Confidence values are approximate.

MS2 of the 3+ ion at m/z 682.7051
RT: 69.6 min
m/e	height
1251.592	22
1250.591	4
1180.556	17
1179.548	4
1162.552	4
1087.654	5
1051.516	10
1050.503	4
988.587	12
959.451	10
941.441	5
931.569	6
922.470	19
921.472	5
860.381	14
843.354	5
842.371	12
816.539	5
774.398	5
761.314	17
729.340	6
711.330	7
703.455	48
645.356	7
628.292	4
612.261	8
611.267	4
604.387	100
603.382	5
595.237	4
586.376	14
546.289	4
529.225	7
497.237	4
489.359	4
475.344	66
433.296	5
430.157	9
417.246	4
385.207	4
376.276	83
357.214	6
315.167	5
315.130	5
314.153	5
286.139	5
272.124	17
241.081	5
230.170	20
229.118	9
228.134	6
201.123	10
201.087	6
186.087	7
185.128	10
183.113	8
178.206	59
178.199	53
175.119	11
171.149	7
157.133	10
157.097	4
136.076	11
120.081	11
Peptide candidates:
1. MSINAEDVVVGDLVEVK[TMT6plex] (confidence 99%)
PTMs: a TMT 6/10/11-plex tag on K17; Formula: C86[13C]4H153N20[15N]O30S; Backbone bonds with an ion: 10 of 16; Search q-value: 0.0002; Source protein: Sodium/potassium-transporting ATPase subunit alpha-1 (Atp1a1, Q8VDN2); Residues: 178-194
Peaks accounted for:
157.097: VG internal
183.113: SI-H2O internal
186.087: NA internal
201.087: AE internal
201.123: SI internal
228.134: IN internal
229.118: DL internal
230.170: intact tag
272.124: VGD internal
286.139: GDL internal
314.153: b3-H2O
315.130: NAE internal
315.167: SIN internal
376.276: y1
385.207: VGDL internal
430.157: NAED internal
475.344: y2
586.376: y3-H2O
604.387: y3
703.455: y4
761.314: b7
816.539: y5
842.371: b8-H2O
843.354: b8-NH3
860.381: b8
931.569: y6
941.441: b9-H2O
959.451: b9
988.587: y7
1087.654: y8

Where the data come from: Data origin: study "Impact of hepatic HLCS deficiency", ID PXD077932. The sample was sourced from Mus musculus. Recorded for this sample: run type: fraction series; material: liver; genotype: Hlcs floxed; time: 24 h fasted; tmt mix: eGFP-injected control and iCre-injected Hlcs liver knockout; fraction: 19. Proteins were digested with trypsin. Which instrument and fragmentation? Orbitrap Fusion Lumos and HCD.